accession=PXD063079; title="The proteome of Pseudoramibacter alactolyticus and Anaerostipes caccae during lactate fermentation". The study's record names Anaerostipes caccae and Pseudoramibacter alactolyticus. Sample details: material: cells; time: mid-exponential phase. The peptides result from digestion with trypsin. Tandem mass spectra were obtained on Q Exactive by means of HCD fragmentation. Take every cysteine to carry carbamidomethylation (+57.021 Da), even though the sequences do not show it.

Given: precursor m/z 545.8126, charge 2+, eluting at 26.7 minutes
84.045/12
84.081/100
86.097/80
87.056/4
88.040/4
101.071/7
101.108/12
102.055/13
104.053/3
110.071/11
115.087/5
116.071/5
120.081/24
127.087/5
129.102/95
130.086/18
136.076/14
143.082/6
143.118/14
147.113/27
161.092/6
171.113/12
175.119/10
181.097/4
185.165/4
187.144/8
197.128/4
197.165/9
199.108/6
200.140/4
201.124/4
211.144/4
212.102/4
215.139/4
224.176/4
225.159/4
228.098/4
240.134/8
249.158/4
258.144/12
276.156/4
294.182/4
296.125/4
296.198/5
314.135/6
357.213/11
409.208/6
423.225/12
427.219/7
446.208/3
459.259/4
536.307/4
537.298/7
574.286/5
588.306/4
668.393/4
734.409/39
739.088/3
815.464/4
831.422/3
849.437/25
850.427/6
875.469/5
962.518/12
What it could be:
#1 KIDPTLFEK: 0.99
Modified residues: none | Precursor mass error: +3.3 ppm | Cleavages seen: 7 of 8 | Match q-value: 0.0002 | From protein: Citrate synthase (ANACAC_00131, B0M9K8) | Species: Anaerostipes caccae | Measured neutral mass: 1089.611 Da | Order taken from the database: P4-T5
Assigned peaks: y1 = 147.113; y2 = 276.156; y3 = 423.225; y4 = 536.307; y6 = 734.409; y7 = 849.437; y8 = 962.518; b3 = 357.213; b6 = 668.393; b7 = 815.464; y1-H2O = 129.102; y1-NH3 = 130.086; y2-H2O = 258.144; y7-H2O = 831.422; b2-H2O = 224.176; b2-NH3 = 225.159; a1 = 101.108; parent-NH3^2 = 537.298; internal DPT-H2O = 296.125; internal DPT = 314.135; internal IDPT = 427.219; internal PTLF = 459.259; internal PTLFE = 588.306; immonium E-H2O = 84.045; immonium K-NH3 = 84.081; immonium L/I = 86.097; immonium D = 88.040; immonium E = 102.055; immonium F = 120.081